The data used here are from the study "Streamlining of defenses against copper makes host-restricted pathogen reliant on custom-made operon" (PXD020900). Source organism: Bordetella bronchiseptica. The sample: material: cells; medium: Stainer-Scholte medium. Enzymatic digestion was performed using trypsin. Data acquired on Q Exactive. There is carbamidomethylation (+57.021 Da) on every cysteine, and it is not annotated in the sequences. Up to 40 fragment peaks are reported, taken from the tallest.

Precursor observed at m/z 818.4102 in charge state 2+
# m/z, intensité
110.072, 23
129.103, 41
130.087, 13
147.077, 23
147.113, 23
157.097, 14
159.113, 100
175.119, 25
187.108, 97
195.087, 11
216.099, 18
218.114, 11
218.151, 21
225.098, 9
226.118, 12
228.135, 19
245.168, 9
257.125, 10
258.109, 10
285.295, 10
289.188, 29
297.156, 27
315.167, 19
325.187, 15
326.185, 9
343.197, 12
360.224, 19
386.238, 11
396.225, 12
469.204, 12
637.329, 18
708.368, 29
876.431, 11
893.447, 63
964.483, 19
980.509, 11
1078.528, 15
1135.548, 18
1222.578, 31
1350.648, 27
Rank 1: SVVGASGNAGQANYAAAK - near certain
Modifications: none
Mass error: +2.8 ppm
Intensity explained: 75%
Cleavages seen: 14 of 17
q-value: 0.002
From protein: 3-oxoacyl-[acyl-carrier-protein] reductase (fabG, A0ABR4RIQ6)
Neutral mass: 1634.806 Da
Termini: one end was not made by the enzyme
Residues the ladder does not order: S1-V2, G10-Q11, N13-Y14
Fragment matches: y1 at 147.113, y2 at 218.151, y3 at 289.188, y4 at 360.224, y6 at 637.329, y7 at 708.368, y9 at 893.447, y10 at 964.483, y11 at 1078.528, y12 at 1135.548, y13 at 1222.578, y15 at 1350.648, b2 at 187.108, b4 at 343.197, y1-H2O at 129.103, y1-NH3 at 130.087, b4-H2O at 325.187, b5-H2O at 396.225, a2 at 159.113, internal VG at 157.097, internal GAS at 216.099, internal VGA at 228.135, internal AGQ at 257.125, internal VGAS at 315.167